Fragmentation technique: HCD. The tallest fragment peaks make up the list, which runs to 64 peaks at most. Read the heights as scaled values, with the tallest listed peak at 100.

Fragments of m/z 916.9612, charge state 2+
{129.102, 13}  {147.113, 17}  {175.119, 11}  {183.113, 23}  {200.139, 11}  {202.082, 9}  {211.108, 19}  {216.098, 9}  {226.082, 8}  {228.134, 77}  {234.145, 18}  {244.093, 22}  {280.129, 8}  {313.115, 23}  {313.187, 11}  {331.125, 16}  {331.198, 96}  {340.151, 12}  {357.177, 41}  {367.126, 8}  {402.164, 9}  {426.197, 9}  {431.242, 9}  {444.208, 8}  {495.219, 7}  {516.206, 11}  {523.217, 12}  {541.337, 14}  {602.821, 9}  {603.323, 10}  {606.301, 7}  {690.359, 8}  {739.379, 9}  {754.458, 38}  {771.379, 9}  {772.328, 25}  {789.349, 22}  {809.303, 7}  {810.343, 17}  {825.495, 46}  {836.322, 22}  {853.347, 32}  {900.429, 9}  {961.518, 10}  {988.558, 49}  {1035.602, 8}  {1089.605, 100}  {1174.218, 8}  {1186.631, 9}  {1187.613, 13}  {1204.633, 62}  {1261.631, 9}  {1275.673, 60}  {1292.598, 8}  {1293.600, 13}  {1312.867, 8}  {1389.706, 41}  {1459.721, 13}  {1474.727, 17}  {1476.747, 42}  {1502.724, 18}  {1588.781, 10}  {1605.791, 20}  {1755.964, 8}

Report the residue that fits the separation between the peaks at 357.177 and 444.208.
The spacing comes out at 87.031. That corresponds to serine (S), residue mass 87.032.

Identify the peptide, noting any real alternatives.
LNESNADTYAGRPLPSK
Conf.: 0.99

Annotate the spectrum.
147.113  y1
234.145  y2
331.198  y3
541.337  y5
754.458  y7
825.495  y8
988.558  y9
1089.605  y10
1204.633  y11
602.821  y11++
1275.673  y12
1389.706  y13
1476.747  y14
1605.791  y15
228.134  b2
357.177  b3
444.208  b4
1292.598  b12
1502.724  b14
129.102  y1-H2O
313.187  y3-H2O
1186.631  y11-H2O
1187.613  y11-NH3
1459.721  y14-NH3
211.108  b2-NH3
340.151  b3-NH3
426.197  b4-H2O
200.139  a2
1474.727  a14
202.082  int. SN
216.098  int. NE-CO
226.082  int. NE-H2O
244.093  int. NE
313.115  int. NES-H2O
331.125  int. NES
402.164  int. ESNA
603.323  y11++ isotope
1293.600  b12 isotope

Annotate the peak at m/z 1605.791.
The peak at m/z 1605.791 belongs to y15, i.e. the last 15 residues (ESNADTYAGRPLPSK), charge 1+.